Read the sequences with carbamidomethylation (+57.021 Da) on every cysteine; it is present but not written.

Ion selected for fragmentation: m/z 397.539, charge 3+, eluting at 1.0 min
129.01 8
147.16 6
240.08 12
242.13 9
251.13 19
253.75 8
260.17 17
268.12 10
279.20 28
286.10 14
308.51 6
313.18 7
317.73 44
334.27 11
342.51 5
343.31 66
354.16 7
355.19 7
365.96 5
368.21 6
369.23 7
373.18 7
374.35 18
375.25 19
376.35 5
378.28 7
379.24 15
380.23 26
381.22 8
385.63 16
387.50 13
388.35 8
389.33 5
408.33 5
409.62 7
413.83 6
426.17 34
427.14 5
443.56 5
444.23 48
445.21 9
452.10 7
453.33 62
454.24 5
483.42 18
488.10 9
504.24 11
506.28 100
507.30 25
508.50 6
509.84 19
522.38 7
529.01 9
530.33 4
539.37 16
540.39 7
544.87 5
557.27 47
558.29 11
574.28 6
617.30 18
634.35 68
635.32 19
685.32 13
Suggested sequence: DGISALQMDIK (firm, 99%)
Intensity explained: 70%; Bonds covered: 9 of 10; Observed mass: 1189.595 Da
Peak annotations: 147.16 y1, 260.17 y2, 375.25 y3, 506.28 y4, 253.75 y4^2, 634.35 y5, 317.73 y5^2, 374.35 y6^2, 453.33 y8^2, 509.84 y9^2, 286.10 b3, 373.18 b4, 444.23 b5, 557.27 b6, 279.20 b6^2, 685.32 b7, 343.31 b7^2, 617.30 y5-NH3, 268.12 b3-H2O, 355.19 b4-H2O, 426.17 b5-H2O, 334.27 b7-H2O^2, 376.35 y3 13C, 427.14 b5-H2O 13C, 445.21 b5 13C, 507.30 y4 13C, 558.29 b6 13C, 635.32 y5 13C

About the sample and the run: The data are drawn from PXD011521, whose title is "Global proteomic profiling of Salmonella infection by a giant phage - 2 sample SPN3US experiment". Cleavage enzyme: trypsin. Spectra were acquired on LTQ Orbitrap Velos. Low-resolution MS/MS; allow 0.5 m/z on fragment masses.